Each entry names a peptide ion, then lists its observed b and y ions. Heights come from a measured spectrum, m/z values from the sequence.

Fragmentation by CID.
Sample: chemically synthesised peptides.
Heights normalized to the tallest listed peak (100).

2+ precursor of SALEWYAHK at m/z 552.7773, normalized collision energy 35
159.076 2 b2
272.160 13 b3
284.172 6 y2
352.679 1 y5++
355.209 11 y3
401.203 11 b4
417.201 3 y6++
473.743 100 y7++
479.725 1 b8++
509.261 13 y8++
518.272 28 y4
587.282 6 b5
704.352 74 y5
750.346 4 b6
821.383 4 b7
833.394 60 y6
946.478 24 y7
958.442 15 b8
1017.515 1 y8

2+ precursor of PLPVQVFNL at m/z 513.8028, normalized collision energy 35
211.144 1 b2
246.145 5 y2
308.197 1 b3
393.213 75 y3
407.265 4 b4
492.282 13 y4
535.324 7 b5
620.340 4 y5
634.392 100 b6
719.409 1 y6
781.461 11 b7
816.461 1 y7
895.504 5 b8
929.545 1 y8

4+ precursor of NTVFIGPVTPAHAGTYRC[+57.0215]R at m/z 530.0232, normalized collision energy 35
175.119 2 y1
216.098 7 b2
246.129 1 y3++
252.459 1 y5+++
271.466 1 y6+++
295.145 1 y7+++
315.166 8 b3
335.150 1 y2
340.831 1 y8+++
364.510 1 y9+++
378.185 1 y5++
396.861 12 y10+++
430.544 5 y11+++
442.214 3 y7++
462.235 5 b4
463.567 4 y12+++
491.251 2 y3
495.918 16 y13+++
510.743 24 y8++
514.925 49 y14+++
546.262 3 y9++
552.619 19 y15+++
575.319 5 b5
594.788 31 y10++
594.981 31 b17+++
601.642 100 y16+++
632.340 4 b6
634.665 70 y17+++
645.312 11 y11++
648.325 3 b18+++
653.351 2 b13++
654.314 2 y4
668.348 4 y18+++
681.862 3 b14++
694.846 5 y12++
729.393 3 b7
732.386 1 b15++
743.373 7 y13++
755.362 1 y5
771.883 18 y14++
812.383 1 y6
813.917 1 b16++
828.425 5 y15++
828.461 5 b8
883.420 1 y7
891.968 1 b17++
929.509 1 b9
951.494 1 y17++
1091.516 1 y9
1188.569 1 y10

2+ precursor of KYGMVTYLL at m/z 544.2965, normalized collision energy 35
245.186 26 y2
290.152 1 b5++
292.166 3 b2
349.187 1 b3
408.249 17 y3
422.207 16 b7++
478.749 69 b8++
480.228 22 b4
509.297 34 y4
579.296 44 b5
608.365 11 y5
680.344 24 b6
739.406 1 y6
796.427 4 y7
843.407 77 b7
956.491 100 b8
959.491 1 y8

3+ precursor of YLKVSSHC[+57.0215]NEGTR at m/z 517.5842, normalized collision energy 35
167.098 1 y3++
175.119 2 y1
203.128 1 b3++
231.619 1 y4++
276.167 1 y2
277.155 7 b2
296.179 1 b5++
333.188 6 y3
339.695 1 b6++
368.656 6 y6++
405.250 3 b3
408.224 5 b7++
437.185 11 y7++
462.231 4 y4
480.701 13 y8++
488.239 8 b8++
504.318 14 b4
524.217 5 y9++
545.261 3 b9++
573.751 42 y10++
576.274 12 y5
591.350 2 b5
609.782 4 b10++
637.799 100 y11++
638.293 100 b11++
678.382 2 b6
694.341 16 y12++
736.304 16 y6
815.441 3 b7
873.363 1 y7
960.395 1 y8
975.472 1 b8
1047.427 1 y9
1089.515 1 b9
1146.496 1 y10
1275.579 1 b11

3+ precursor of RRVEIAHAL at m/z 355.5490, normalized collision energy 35
132.102 4 y1
157.108 2 b2++
203.139 8 y2
206.643 1 b3++
262.663 1 y5++
271.164 2 b4++
313.210 1 b2
327.706 1 b5++
340.198 7 y3
363.224 8 b6++
411.235 1 y4
412.278 1 b3
431.754 100 b7++
467.272 21 b8++
524.319 1 y5
541.320 1 b4
653.362 1 y6
654.405 1 b5
725.442 1 b6
752.430 1 y7

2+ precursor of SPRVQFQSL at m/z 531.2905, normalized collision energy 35
185.092 1 b2
219.134 45 y2
284.664 1 b5++
341.193 8 b3
347.193 11 y3
358.198 3 b6++
422.227 29 b7++
439.248 2 y7++
440.262 14 b4
465.743 70 b8++
487.775 2 y8++
494.261 27 y4
568.320 58 b5
622.320 5 y5
715.389 36 b6
721.388 6 y6
843.447 100 b7
877.489 1 y7
930.479 7 b8
974.542 1 y8

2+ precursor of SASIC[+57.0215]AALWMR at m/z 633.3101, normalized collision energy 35
246.108 10 b3
306.159 39 y2
359.193 7 b4
374.202 14 y6++
454.217 12 y7++
492.239 85 y3
510.760 17 y8++
519.223 10 b5
554.276 47 y9++
590.260 22 b6
605.323 100 y4
661.297 12 b7
676.360 35 y5
747.397 37 y6
774.381 23 b8
907.428 93 y7
960.461 13 b9
1020.512 14 y8
1091.501 10 b10
1107.544 12 y9
1178.581 1 y10

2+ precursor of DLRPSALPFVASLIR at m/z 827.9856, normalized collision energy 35
288.203 1 y2
377.216 1 b7++
385.219 3 b3
401.287 1 y3
403.250 1 y7++
425.743 1 b8++
482.272 1 b4
488.319 1 y4
499.277 1 b9++
508.319 1 y9++
543.837 1 y10++
548.811 1 b10++
559.356 1 y5
569.304 1 b5
584.330 1 b11++
587.353 1 y11++
627.846 1 b12++
635.880 1 y12++
640.341 1 b6
658.425 1 y6
684.388 1 b13++
713.930 4 y13++
753.425 2 b7
770.472 100 y14++
805.493 2 y7
850.478 1 b8
902.546 5 y8
997.547 1 b9
1015.630 1 y9
1086.667 1 y10
1096.615 1 b10
1167.652 1 b11
1173.699 1 y11
1254.684 1 b12
1270.752 14 y12
1367.768 1 b13
1426.853 1 y13
1480.852 2 b14

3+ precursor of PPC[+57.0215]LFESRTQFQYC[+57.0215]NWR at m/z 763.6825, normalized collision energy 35
318.140 1 y4++
355.143 7 b3
361.198 3 y2
463.701 1 y6++
468.228 6 b4
475.241 4 y3
494.239 3 b8++
537.235 2 y7++
544.763 2 b9++
601.264 2 y8++
608.793 5 b10++
615.296 7 b5
635.272 9 y4
651.788 3 y9++
682.327 3 b11++
729.838 6 y10++
744.339 24 b6
746.356 30 b12++
773.354 76 y11++
798.335 17 y5
827.888 2 b13++
831.371 1 b7
837.876 32 y12++
907.903 2 b14++
911.410 100 y13++
926.394 9 y6
964.925 10 b15++
987.472 2 b8
1057.964 6 b16++
1073.462 10 y7
1088.519 5 b9
1096.494 97 y16++
1201.521 3 y8
1216.578 1 b10
1302.568 4 y9
1363.646 1 b11
1458.670 1 y10

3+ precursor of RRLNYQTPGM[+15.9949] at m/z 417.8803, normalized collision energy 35
157.108 1 b2++
166.053 16 y1
223.075 4 y2
270.672 1 b4++
313.210 1 b2
320.127 37 y3
352.204 1 b5++
416.233 1 b6++
421.175 1 y4
426.294 1 b3
466.757 100 b7++
515.283 2 b8++
540.336 1 b4
543.794 70 b9++
548.266 1 y9++
549.234 1 y5
703.400 1 b5
712.297 1 y6
826.340 1 y7
939.424 1 y8

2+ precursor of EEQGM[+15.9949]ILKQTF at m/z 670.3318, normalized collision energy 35
259.092 1 b2
267.134 15 y2
318.689 1 y5++
387.151 1 b3
395.193 11 y3
444.173 1 b4
448.749 1 y7++
473.239 3 b8++
477.260 1 y8++
523.287 50 y4
537.268 15 b9++
541.289 9 y9++
587.792 100 b10++
591.208 5 b5
605.810 1 y10++
636.372 15 y5
704.292 7 b6
749.456 7 y6
817.376 28 b7
896.491 1 y7
945.471 17 b8
953.512 6 y8
1073.530 20 b9
1081.571 3 y9
1174.577 3 b10
1210.614 1 y10